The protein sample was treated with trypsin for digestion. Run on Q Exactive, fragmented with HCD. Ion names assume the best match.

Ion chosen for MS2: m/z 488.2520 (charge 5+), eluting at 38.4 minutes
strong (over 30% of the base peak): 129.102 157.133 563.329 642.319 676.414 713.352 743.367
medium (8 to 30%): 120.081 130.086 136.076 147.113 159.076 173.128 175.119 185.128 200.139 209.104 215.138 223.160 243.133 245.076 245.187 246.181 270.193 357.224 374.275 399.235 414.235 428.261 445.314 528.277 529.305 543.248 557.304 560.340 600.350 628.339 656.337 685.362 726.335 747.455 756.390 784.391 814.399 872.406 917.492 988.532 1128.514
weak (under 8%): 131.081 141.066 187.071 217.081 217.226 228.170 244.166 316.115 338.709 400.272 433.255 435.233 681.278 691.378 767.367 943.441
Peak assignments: 147.113: y1 | 246.181: y2 | 374.275: y3 | 445.314: y4 | 223.160: y4++ | 560.340: y5 | 917.492: y8 | 988.532: y9 | 185.128: b2 | 129.102: y1-H2O | 130.086: y1-NH3 | 228.170: y2-H2O | 157.133: a2 | 244.166: a3 | 316.115: EAD internal | 357.224: SLR internal | 414.235: DAKV internal | 428.261: ASLR internal
Plausible peptides: {"LASLRAEADEANAHADELDAKVK": "good"}
Modified residues: none | Formula: C102H169N31O38 | Theoretical neutral mass: 2436.2245 Da | Precursor mass error: -0.4 ppm | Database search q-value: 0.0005 | Observed mass: 2436.224 Da